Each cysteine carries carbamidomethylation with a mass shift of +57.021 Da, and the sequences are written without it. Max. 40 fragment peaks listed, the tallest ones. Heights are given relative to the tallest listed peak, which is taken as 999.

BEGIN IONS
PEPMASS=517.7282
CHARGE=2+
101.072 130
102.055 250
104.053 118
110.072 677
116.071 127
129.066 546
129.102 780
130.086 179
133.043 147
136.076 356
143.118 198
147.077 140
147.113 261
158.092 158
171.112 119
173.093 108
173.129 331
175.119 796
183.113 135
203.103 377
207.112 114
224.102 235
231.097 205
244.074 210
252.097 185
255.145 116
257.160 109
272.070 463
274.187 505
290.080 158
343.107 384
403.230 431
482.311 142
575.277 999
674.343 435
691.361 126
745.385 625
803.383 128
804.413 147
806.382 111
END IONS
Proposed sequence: ECAVGDEVR - 0.90
Chemical formula: C40H67N13O17S
Precursor error: -7.7 ppm
Matched intensity: 49%
Backbone bonds with an ion: 6 of 8
From protein: Mannose-1-phosphate guanyltransferase (NCU05937, Q7S2E1)
Protein's organism: Neurospora crassa
Order not fixed by the main ion series: E1-C2, G5-D6
Peak assignments: 175.119 y1+; 274.187 y2+; 403.230 y3+; 575.277 y5+; 674.343 y6+; 745.385 y7+; 290.080 b2+; 158.092 y1-NH3+; 257.160 y2-NH3+; 272.070 b2-H2O+; 343.107 b3-H2O+; 102.055 a1+; 143.118 int AV-CO; 171.112 int AV; 133.043 immonium C(cam)

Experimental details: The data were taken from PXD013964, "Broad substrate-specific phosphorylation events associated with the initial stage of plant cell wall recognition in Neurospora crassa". The analysed material came from Neurospora crassa. Proteolytic enzyme: trypsin. Acquired on Q Exactive.